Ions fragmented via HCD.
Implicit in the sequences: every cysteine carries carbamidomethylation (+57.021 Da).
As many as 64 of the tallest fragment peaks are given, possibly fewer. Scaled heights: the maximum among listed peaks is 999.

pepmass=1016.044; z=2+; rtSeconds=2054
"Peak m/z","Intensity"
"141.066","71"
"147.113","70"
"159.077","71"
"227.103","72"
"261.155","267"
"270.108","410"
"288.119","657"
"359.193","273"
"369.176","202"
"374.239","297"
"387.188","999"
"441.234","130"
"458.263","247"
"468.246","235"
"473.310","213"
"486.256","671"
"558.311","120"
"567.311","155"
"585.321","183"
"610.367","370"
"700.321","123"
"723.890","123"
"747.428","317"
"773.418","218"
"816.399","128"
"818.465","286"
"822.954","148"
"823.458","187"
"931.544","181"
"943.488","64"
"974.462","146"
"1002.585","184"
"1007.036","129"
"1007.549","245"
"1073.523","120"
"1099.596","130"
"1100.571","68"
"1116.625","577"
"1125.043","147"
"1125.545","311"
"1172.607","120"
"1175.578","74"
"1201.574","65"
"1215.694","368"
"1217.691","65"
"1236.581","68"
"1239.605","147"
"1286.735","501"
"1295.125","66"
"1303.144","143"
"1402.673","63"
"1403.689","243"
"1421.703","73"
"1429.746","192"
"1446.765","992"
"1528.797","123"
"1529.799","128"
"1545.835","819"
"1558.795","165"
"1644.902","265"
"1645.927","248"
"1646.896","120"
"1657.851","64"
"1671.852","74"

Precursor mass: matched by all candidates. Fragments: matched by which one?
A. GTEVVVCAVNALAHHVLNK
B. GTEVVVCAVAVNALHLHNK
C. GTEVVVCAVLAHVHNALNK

The answer is GTEVVVCAVNALAHHVLNK, option A. For the b and y ions, the match counts are 27 for A, 17 for B and 20 for C.

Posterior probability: 99%
Assigned peaks: 147.11: y1, 261.16: y2, 374.24: y3, 473.31: y4, 610.37: y5, 747.43: y6, 818.47: y7, 931.54: y8, 1002.59: y9, 1116.63: y10, 1215.69: y11, 1286.74: y12, 1446.77: y13, 723.89: y13++, 1545.84: y14, 773.42: y14++, 1644.90: y15, 822.95: y15++, 159.08: b2, 288.12: b3, 387.19: b4, 486.26: b5, 585.32: b6, 816.40: b8, 1421.70: b14, 1558.80: b15, 1657.85: b16, 1099.60: y10-NH3, 1429.75: y13-NH3, 1528.80: y14-NH3, 141.07: b2-H2O, 270.11: b3-H2O, 369.18: b4-H2O, 468.25: b5-H2O, 567.31: b6-H2O, 359.19: a4, 458.26: a5, 1007.04: precursor-H2O++, 823.46: y15++ 13C, 1529.80: y14-NH3 13C